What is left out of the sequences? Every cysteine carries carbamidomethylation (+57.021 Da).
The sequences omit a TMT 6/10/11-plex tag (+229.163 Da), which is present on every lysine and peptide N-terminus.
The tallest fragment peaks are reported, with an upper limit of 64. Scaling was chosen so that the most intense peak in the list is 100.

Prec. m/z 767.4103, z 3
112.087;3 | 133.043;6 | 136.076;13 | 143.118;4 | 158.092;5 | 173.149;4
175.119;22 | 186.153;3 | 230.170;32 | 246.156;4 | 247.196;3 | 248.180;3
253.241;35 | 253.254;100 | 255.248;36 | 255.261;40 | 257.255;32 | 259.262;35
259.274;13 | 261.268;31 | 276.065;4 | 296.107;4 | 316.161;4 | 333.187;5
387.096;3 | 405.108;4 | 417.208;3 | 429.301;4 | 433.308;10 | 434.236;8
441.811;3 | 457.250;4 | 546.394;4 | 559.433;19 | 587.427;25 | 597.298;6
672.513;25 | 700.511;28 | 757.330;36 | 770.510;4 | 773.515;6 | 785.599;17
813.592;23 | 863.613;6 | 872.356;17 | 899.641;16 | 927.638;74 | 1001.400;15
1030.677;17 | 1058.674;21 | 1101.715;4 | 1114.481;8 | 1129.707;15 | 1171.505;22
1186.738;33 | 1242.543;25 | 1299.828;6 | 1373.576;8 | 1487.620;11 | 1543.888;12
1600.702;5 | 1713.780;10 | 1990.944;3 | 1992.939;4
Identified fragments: imm(R-17) (112.087), imm(C(cam)) (133.043), imm(Y) (136.076), y1-17 (158.092), y1 (175.119), intact tag (230.170), y2 (246.156), internal DC (276.065), y3-17 (316.161), y3 (333.187), internal EDC-18 (387.096), internal EDC (405.108), y4-17 (417.208), y4 (434.236), a1 (559.433), b1 (587.427), y5 (597.298), a2 (672.513), b2 (700.511), y6 (757.330), a3 (785.599), b3 (813.592), y7 (872.356), a4 (899.641), b4 (927.638), y8 (1001.400), a5 (1030.677), b5 (1058.674), a6 (1101.715), y9 (1114.481), b6 (1129.707), y10 (1171.505), b7 (1186.738), y11 (1242.543), b8 (1299.828), y12 (1373.576), y13 (1487.620), b10 (1543.888), y14 (1600.702), y15 (1713.780)
Proposed sequence: KLLNMAGIEDCYTSAR (confidence 0.99)
Chemical formula: C93[13C]8H168N24[15N]2O30S2
Calculated monoisotopic mass: 2299.2070 Da
Precursor error: +0.9 ppm
Intensity explained: 61%
Cleavages seen: 15 of 15
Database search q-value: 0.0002
Protein match: Small ribosomal subunit protein uS5 (MGAL_10B072750, A0A8B6HN22)
Residues whose order the peaks leave open: none

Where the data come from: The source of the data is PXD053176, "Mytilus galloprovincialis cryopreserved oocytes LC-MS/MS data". The biological material was derived from Mytilus galloprovincialis. Conditions of this sample: material: oocytes; multiplexed conditions: seawater control, DMSO 1.5 M, ethylene glycol 1.5 M, each cryoprotectant with flash freezing or monitored slow freezing; fraction: 7. Digestion was done with trypsin. Measured on LTQ Orbitrap Elite.